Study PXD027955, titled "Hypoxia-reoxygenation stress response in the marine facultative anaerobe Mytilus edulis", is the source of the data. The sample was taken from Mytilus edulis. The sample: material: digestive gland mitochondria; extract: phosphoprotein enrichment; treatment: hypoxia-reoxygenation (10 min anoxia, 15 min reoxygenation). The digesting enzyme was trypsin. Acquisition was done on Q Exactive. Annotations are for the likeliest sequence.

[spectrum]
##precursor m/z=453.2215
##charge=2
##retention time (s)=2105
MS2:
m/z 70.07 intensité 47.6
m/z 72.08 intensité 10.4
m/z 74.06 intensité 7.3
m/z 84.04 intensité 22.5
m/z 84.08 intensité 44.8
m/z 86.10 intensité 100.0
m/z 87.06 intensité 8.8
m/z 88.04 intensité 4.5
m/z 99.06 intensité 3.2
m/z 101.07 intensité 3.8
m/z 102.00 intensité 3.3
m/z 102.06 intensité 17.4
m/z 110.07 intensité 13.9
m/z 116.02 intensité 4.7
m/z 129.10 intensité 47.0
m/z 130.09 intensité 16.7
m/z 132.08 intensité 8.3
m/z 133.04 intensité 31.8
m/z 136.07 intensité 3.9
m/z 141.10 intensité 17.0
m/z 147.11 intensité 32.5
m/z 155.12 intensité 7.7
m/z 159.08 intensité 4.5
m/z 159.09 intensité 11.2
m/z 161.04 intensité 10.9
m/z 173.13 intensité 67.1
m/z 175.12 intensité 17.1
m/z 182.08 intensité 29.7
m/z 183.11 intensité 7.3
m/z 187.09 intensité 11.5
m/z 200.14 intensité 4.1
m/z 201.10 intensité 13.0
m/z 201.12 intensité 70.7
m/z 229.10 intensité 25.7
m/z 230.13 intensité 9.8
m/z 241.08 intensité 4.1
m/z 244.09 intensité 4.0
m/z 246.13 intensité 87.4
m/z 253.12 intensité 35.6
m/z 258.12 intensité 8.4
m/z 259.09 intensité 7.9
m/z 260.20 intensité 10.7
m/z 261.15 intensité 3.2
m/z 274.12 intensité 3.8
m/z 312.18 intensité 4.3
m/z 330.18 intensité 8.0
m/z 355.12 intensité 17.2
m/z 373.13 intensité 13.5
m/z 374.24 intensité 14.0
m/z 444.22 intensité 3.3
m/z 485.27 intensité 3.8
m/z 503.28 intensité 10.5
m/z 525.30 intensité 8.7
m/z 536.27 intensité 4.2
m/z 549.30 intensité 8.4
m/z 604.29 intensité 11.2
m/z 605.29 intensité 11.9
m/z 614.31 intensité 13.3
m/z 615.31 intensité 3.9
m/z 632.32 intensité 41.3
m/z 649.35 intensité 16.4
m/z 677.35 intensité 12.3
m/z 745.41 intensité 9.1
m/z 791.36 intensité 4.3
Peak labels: y1 +K 147.11, y2 +L 260.20, y3 +N 374.24, y4 +E 503.28, y5 +E 632.32, y6 +L 745.41, b2 +C[Carbamidomethyl]L 274.12, y1-H2O 129.10, y1-NH3 130.09, y4-H2O 485.27, y5-H2O 614.31, a1 133.04, a2 246.13, prec-H2O++ 444.22, int. EEN-H2O 355.12, int. EEN 373.13, E-H2O immonium 84.04, K-NH3 immonium 84.08, L/I immonium 86.10, N immonium 87.06, E immonium 102.06
Candidate peptides: {"C[Carbamidomethyl]LEENLK": "99%"}
Mods: carbamidomethylation on C1
Elemental formula: C37H64N10O14S
Monoisotopic mass: 904.4324 Da
Error: -4.4 ppm
Matched intensity: 49%
Source protein: Amino acid transporter (MEDL_66542, A0A8S3VD63)
Location: 406-412
Species: Mytilus edulis
Precursor neutral mass: 904.428 Da
Residues the ladder does not order: none